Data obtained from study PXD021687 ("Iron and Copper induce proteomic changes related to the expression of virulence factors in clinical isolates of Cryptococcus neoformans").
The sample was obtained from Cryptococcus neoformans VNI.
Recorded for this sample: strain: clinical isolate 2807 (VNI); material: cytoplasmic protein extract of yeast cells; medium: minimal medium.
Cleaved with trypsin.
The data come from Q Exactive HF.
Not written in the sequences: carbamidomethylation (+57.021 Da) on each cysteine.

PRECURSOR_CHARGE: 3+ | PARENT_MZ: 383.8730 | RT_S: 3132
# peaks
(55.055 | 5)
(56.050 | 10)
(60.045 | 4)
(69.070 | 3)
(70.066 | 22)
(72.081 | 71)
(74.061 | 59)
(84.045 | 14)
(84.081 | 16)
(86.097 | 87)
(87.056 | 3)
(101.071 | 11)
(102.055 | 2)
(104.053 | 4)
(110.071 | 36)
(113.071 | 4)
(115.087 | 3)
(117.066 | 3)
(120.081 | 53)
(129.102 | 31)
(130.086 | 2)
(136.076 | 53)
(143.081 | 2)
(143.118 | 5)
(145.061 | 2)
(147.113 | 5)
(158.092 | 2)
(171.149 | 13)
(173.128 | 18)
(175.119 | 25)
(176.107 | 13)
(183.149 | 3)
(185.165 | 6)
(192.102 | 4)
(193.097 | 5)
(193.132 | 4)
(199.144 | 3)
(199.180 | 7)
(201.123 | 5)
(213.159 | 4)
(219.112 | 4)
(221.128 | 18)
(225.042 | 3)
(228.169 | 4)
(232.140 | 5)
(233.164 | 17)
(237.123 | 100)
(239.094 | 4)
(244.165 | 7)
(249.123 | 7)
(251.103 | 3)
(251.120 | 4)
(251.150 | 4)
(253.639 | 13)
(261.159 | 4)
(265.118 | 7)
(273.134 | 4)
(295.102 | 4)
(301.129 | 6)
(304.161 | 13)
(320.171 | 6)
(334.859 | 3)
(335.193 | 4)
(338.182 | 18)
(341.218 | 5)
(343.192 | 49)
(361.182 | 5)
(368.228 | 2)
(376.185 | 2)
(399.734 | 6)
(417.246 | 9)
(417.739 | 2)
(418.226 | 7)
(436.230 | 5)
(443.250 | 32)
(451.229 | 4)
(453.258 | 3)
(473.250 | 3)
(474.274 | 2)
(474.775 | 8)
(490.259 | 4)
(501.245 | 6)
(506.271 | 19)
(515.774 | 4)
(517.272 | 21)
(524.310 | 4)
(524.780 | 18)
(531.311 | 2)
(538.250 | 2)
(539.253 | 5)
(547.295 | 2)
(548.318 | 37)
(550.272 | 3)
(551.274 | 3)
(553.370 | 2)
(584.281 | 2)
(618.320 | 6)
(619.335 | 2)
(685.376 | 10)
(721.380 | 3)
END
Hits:
1. TYSLHYPIR, probability 99%
PTMs: none
Chemical formula: C54H80N14O14
Error: -0.6 ppm
Cleavages seen: 7 of 8
Protein match: Actin binding protein (CNAG_01402, J9VSN6)
Position in protein: 89-97
Organism: Cryptococcus neoformans
Stretches of unproven order: P7-I8
Peak annotations: 237.123 a(2), 86.097 imm(L/I), 74.061 a(1), 136.076 imm(Y), 343.192 y(5)^2+, 548.318 y(4), 110.071 imm(H), 443.250 y(7)^2+, 175.119 y(1), 70.066 imm(P), 338.182 int(SLH), 173.128 int(SL-CO), 524.780 y(8)^2+, 685.376 y(5), 265.118 b(2), 320.171 int(SLH-H2O), 501.245 int(YSLH), 301.129 int(HY), 399.734 y(6)^2+, 201.123 int(SL), 251.150 int(LH), 273.134 int(HY-CO), 60.045 imm(S), 515.774 y(8)-H2O^2+, 193.132 y(3)^2+, 251.103 int(YS), 584.281 b(5)-H2O, 158.092 y(1)-NH3, 368.228 y(3)-NH3